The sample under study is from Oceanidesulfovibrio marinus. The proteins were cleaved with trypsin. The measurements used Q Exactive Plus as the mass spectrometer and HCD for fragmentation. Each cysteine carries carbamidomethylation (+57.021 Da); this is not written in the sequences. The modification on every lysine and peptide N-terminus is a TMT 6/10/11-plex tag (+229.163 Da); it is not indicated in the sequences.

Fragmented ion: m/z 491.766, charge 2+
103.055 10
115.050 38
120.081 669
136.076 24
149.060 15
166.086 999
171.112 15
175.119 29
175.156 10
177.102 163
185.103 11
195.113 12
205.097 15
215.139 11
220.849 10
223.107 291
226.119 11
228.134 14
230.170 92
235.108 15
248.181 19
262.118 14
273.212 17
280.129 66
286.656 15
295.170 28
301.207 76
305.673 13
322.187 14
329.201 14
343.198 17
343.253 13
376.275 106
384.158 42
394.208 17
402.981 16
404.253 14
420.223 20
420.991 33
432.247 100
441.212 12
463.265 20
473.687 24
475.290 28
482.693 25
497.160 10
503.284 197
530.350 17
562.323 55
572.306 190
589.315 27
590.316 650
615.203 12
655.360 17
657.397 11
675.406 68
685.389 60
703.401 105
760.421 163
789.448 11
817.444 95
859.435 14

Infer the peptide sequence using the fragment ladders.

The neutral mass of the precursor (m/z 491.766, 2+) is 981.517 Da.

y ladder (C-terminus first), start = water + proton (19.018):
y1 166.086: +147.068 = F
y2 223.107: +57.021 = G
y3 280.129: +57.022 = G
From the final y ion to the whole peptide (MH+): 702.40 = a gap that this step does not resolve

Reading the b ions from the N-terminus, with a proton (1.007) as the start:
b1 301.207: +300.200 = A with the terminal +229.16
b2 432.247: +131.040 = M
b3 503.284: +71.037 = A
b4 590.316: +87.032 = S
b5 703.401: +113.085 = L/I
b6 760.421: +57.020 = G
b7 817.444: +57.023 = G
Interval from the last b ion to the full peptide (MH+ less H2O): 147.07 = F

We match the spectrum to AMASIGGF, calculated mass 981.516 Da. The mass differences alone cannot distinguish L from I.

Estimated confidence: high, 99%
Matched peaks: 115.050: int(GG) | 120.081: immonium F | 166.086: y1 | 171.112: int(IG) | 205.097: y2-H2O | 223.107: y2 | 228.134: int(IGG) | 230.170: whole tag | 262.118: y3-H2O | 273.212: a1 | 280.129: y3 | 301.207: b1 | 404.253: a2 | 432.247: b2 | 475.290: a3 | 503.284: b3 | 562.323: a4 | 572.306: b4-H2O | 590.316: b4 | 675.406: a5 | 685.389: b5-H2O | 703.401: b5 | 760.421: b6 | 789.448: a7 | 817.444: b7